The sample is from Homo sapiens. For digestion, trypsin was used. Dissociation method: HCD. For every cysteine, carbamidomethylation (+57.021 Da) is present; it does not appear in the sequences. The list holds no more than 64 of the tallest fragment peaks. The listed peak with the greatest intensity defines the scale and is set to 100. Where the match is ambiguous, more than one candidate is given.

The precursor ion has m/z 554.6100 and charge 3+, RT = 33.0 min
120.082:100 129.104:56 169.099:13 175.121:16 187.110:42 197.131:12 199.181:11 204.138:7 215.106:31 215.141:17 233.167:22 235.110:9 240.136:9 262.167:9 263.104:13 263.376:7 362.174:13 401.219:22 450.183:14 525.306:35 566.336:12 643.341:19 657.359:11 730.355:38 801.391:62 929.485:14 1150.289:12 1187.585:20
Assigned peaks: 120.08 -> imm(F); 175.12 -> y1; 187.11 -> a2; 215.11 -> b2; 235.11 -> DF-CO internal; 263.10 -> DF internal; 362.17 -> b3; 401.22 -> y3; 730.36 -> y6; 801.39 -> y7; 929.49 -> y8; 1187.59 -> y10
Match: VDFIEEKASQNPER
ID confidence: secure
Calculated mass: 1660.8057 Da
Error: +1.5 ppm
Intensity explained: 59%
Bond coverage: 8 of 13
From protein: Large ribosomal subunit protein mL39 (MRPL39, Q9NYK5)
Species: Homo sapiens
Observed mass: 1660.808 Da